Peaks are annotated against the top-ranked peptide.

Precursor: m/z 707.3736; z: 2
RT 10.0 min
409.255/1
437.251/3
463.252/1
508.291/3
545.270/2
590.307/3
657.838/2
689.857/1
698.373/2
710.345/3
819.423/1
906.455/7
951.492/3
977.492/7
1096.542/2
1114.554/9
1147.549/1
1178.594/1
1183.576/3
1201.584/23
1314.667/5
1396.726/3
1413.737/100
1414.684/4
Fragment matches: y5 at 463.252; y8 at 819.423; y9 at 906.455; y10 at 977.492; y11 at 1114.554; y12 at 1201.584; y13 at 1314.667; y13²⁺ at 657.838; b4 at 437.251; b5 at 508.291; b7 at 710.345; b9 at 951.492; y11-H2O at 1096.542; y12-H2O at 1183.576; a4 at 409.255; p-H2O²⁺ at 698.373; p at 1413.737
Best match: VISHASDLQSSAAK
P(correct): 99%
Mods: none; Monoisotopic mass: 1412.7260 Da; Precursor mass error: +4.7 ppm; Intensity explained: 92%; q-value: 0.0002; Order not fixed by the main ion series: L8-Q9, S10-K14

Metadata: Protein cleavage by trypsin. For these measurements the instrument was timsTOF Pro.